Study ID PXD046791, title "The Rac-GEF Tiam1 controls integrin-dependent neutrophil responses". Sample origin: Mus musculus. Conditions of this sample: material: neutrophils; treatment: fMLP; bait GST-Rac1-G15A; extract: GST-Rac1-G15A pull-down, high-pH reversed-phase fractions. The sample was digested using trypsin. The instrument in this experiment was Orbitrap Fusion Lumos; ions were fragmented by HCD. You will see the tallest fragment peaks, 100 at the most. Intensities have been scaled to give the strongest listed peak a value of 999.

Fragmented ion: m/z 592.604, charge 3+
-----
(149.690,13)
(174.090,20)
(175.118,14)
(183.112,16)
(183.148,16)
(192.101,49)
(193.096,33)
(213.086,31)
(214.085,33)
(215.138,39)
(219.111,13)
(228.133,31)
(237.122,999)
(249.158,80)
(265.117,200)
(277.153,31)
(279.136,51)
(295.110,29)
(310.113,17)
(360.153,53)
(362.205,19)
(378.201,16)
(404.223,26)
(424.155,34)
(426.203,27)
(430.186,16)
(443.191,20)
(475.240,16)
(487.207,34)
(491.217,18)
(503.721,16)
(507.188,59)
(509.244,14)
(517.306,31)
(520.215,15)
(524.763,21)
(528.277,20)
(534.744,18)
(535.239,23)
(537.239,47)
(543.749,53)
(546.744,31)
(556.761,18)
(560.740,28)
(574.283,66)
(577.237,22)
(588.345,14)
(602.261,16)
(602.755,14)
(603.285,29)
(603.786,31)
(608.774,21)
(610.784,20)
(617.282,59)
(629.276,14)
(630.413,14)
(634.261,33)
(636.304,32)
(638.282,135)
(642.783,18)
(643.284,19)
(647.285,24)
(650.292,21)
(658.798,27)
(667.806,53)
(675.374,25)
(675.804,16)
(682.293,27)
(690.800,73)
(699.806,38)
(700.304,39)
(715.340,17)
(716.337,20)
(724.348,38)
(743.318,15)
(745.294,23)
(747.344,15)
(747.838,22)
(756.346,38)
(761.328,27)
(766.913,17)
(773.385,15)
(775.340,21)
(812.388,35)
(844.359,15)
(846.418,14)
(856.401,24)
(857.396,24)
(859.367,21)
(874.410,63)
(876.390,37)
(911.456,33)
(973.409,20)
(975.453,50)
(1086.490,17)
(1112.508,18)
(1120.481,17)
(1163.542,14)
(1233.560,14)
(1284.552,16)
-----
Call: TYLNGDHVTHPDFM(+15.99)L
Match probability: 0.99
Also possible: -
Modified residues: oxidation on M14
Monoisotopic mass: 1774.7985 Da
Bonds covered: 10 of 14
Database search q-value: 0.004
Protein: Glutathione S-transferase class-mu 26 kDa isozyme (P08515)
Taxon: Schistosoma japonicum
Observed mass: 1774.790 Da
Peptide ends: one end was not made by the enzyme
Residues whose order the peaks leave open: T1-Y2, G5-D6, P11-D12, M14-L15
Peaks accounted for: 279.136 -> y2 | 426.203 -> y3 | 638.282 -> y5 | 775.340 -> y6 | 876.390 -> y7 | 975.453 -> y8 | 1112.508 -> y9 | 556.761 -> y9++ | 1284.552 -> y11 | 642.783 -> y11++ | 699.806 -> y12++ | 756.346 -> y13++ | 265.117 -> b2 | 378.201 -> b3 | 675.804 -> b12++ | 215.138 -> y2-CH4SO | 362.205 -> y3-CH4SO | 574.283 -> y5-CH4SO | 812.388 -> y7-CH4SO | 911.456 -> y8-CH4SO | 524.763 -> y9-CH4SO++ | 1163.542 -> y10-CH4SO | 610.784 -> y11-CH4SO++ | 667.806 -> y12-CH4SO++ | 690.800 -> y12-H2O++ | 724.348 -> y13-CH4SO++ | 747.344 -> y13-H2O++ | 747.838 -> y13-NH3++ | 237.122 -> a2 | 213.086 -> PD internal | 228.133 -> LN internal | 249.158 -> YL-CO internal | 277.153 -> YL internal | 295.110 -> FM(+15.99) internal | 310.113 -> GDH internal | 360.153 -> PDF internal | 424.155 -> NGDH internal | 475.240 -> HVTH internal | 507.188 -> PDFM(+15.99) internal | 643.284 -> y11++ 13C | 700.304 -> y12++ 13C